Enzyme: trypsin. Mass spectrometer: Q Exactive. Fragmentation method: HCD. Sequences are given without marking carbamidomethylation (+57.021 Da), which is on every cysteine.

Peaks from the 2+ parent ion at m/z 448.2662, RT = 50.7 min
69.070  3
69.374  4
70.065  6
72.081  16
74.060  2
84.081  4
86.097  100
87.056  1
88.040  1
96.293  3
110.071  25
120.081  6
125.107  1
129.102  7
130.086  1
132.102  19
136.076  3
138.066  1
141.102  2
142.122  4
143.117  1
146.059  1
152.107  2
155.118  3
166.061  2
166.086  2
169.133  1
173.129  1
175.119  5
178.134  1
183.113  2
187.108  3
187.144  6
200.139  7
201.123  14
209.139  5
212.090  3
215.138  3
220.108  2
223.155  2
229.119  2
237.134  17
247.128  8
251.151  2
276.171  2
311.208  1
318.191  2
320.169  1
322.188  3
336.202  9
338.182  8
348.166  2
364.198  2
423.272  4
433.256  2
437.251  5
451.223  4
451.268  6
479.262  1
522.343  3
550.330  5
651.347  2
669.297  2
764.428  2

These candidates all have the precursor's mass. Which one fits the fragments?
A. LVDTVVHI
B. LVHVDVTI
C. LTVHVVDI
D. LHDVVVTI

Pick C, LTVHVVDI. Matched b and y ions stand at 2 for A, 2 for B, 6 for C and 3 for D.

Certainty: high, 98%
Peak annotations:
- 72.081: immonium V
- 74.060: immonium T
- 86.097: immonium L/I
- 88.040: immonium D
- 110.071: immonium H
- 132.102: y1
- 173.129: internal-TV-CO
- 183.113: internal-TV-H2O
- 187.144: a2
- 201.123: internal-TV
- 209.139: internal-VH-CO
- 215.138: b2
- 229.119: y2-H2O
- 237.134: internal-VH
- 247.128: y2
- 320.169: internal-TVH-H2O
- 336.202: internal-VHV
- 338.182: internal-TVH
- 423.272: a4
- 433.256: b4-H2O
- 437.251: internal-TVHV
- 451.268: b4
- 550.330: b5
- 764.428: b7